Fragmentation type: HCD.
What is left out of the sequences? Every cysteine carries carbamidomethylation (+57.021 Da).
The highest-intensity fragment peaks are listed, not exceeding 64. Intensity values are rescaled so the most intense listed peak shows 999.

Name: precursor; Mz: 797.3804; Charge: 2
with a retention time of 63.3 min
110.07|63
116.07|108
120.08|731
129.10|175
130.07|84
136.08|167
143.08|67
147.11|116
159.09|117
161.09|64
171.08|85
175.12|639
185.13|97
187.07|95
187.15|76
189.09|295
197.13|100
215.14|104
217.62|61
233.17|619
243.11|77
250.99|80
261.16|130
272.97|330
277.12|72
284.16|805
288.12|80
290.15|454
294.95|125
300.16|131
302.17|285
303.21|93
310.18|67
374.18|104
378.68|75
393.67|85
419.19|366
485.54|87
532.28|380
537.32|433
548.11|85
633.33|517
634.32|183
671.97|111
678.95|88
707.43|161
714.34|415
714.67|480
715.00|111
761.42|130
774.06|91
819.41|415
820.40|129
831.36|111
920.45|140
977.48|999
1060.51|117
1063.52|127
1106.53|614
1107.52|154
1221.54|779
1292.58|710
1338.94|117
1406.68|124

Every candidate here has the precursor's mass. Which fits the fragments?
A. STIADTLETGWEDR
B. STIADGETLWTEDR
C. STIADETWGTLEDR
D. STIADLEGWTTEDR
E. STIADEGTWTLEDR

Choice E (STIADEGTWTLEDR).

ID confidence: firm
Matched peaks: 159.09 is immonium W | 161.09 is a2 | 171.08 is b2-H2O | 175.12 is y1 | 185.13 is int. IA | 187.07 is int. AD | 187.15 is int. TI-CO | 189.09 is b2 | 197.13 is int. TI-H2O | 215.14 is int. TI | 284.16 is b3-H2O | 290.15 is y2 | 300.16 is int. IAD | 302.17 is b3 | 419.19 is y3 | 532.28 is y4 | 633.33 is y5 | 819.41 is y6 | 920.45 is y7 | 977.48 is y8 | 1106.53 is y9 | 1221.54 is y10 | 1292.58 is y11